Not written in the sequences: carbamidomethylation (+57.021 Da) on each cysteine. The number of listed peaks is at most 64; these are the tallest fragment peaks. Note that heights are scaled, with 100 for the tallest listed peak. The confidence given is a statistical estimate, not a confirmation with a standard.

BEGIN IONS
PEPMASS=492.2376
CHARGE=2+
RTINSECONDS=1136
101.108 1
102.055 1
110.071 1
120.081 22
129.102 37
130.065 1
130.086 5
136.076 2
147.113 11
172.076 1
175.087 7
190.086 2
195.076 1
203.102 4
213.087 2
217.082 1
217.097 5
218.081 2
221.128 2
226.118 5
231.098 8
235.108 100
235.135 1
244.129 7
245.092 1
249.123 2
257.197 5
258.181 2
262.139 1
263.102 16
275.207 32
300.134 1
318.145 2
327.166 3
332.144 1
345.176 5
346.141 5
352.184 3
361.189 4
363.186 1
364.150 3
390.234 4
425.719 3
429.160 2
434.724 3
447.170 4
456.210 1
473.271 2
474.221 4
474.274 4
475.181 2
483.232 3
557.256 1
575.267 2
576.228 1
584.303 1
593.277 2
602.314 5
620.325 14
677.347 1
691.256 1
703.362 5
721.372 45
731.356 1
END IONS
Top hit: DFTETDKK (confidence 0.99)
Modified residues: none
Elemental formula: C42H66N10O17
Matched intensity: 88%
Backbone bonds with an ion: 6 of 7
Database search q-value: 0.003
Peptide ends: one end was not made by the enzyme
Fragment assignments:
  101.108 immonium K
  102.055 immonium E
  120.081 immonium F
  129.102 y1-H2O
  130.086 y1-NH3
  147.113 y1
  203.102 internal TE-CO
  213.087 internal TE-H2O
  217.082 internal TD
  221.128 internal FT-CO
  231.098 internal TE
  235.108 a2
  244.129 internal DK
  245.092 b2-H2O
  249.123 internal FT
  257.197 y2-H2O
  258.181 y2-NH3
  263.102 b2
  275.207 y2
  327.166 internal TDK-H2O
  332.144 internal TET
  345.176 internal TDK
  346.141 b3-H2O
  352.184 y6-H2O²⁺
  361.189 y6²⁺
  364.150 b3
  390.234 y3
  425.719 y7-H2O²⁺
  434.724 y7²⁺
  447.170 internal TETD
  473.271 y4-H2O
  474.221 internal ETDK
  475.181 b4-H2O
  483.232 precursor-H2O²⁺
  576.228 b5-H2O
  602.314 y5-H2O
  620.325 y5
  691.256 b6-H2O
  703.362 y6-H2O
  721.372 y6

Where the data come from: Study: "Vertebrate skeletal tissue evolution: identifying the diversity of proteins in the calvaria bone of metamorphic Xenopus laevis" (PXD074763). Sample source (organism): Xenopus laevis. Experimental condition: material: calvaria bone (frontoparietal); time: stage NF60 (metamorphic tadpole). Protease for the digest: trypsin. Spectra were recorded on Q Exactive HF-X using HCD fragmentation.